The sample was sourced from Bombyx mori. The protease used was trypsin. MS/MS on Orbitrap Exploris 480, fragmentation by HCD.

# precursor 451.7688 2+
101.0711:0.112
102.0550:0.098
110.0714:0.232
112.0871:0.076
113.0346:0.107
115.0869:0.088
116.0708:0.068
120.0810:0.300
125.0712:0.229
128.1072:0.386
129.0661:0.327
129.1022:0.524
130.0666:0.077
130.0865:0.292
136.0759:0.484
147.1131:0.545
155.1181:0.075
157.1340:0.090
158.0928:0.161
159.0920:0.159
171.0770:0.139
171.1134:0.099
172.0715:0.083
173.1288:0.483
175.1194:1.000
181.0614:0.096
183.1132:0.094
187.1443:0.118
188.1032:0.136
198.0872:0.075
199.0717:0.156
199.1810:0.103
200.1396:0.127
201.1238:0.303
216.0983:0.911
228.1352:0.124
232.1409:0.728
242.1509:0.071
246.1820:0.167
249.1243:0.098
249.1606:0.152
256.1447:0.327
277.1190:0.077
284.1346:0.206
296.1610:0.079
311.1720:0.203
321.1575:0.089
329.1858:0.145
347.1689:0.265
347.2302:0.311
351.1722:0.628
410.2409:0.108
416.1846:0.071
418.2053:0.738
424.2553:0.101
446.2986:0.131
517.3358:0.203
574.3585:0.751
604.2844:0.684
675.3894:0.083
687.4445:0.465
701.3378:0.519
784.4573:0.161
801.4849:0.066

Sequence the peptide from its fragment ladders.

With a charge of 2+, the precursor at m/z 451.7688 amounts to 901.523 Da as a neutral molecule.

y-ion series, C-terminus onward, starting at 19.018 (water plus a proton):
y1 147.1131: +128.0953 = K
y2 246.1820: +99.0689 = V
y3 347.2302: +101.0482 = T
y4 446.2986: +99.0684 = V
y5 517.3358: +71.0372 = A
y6 574.3585: +57.0227 = G
y7 687.4445: +113.0860 = L/I
y8 801.4849: +114.0404 = N
MH+ minus the last y ion: 101.05 = T

b ladder, starting at 1.007 for a proton, read from the N-terminus:
b2 216.0983: +215.0910 = a gap, perhaps N + T, or Q + S
b3 329.1858: +113.0875 = L/I

The peptide assignment is TNLGAVTVK, for which the calculated mass is 901.523 Da. These steps cannot tell L from I.

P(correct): 99%
What each peak is:
216.0983  b2
574.3585  y6
147.1131  y1
129.1022  y1-18
687.4445  y7
347.2302  y3
130.0865  y1-17
311.1720  b3-18
517.3358  y5
246.1820  y2
784.4573  y8-17
199.0717  b2-17
329.1858  b3
188.1032  a2
446.2986  y4
228.1352  int GAV
198.0872  b2-18
242.1509  int LGA
801.4849  y8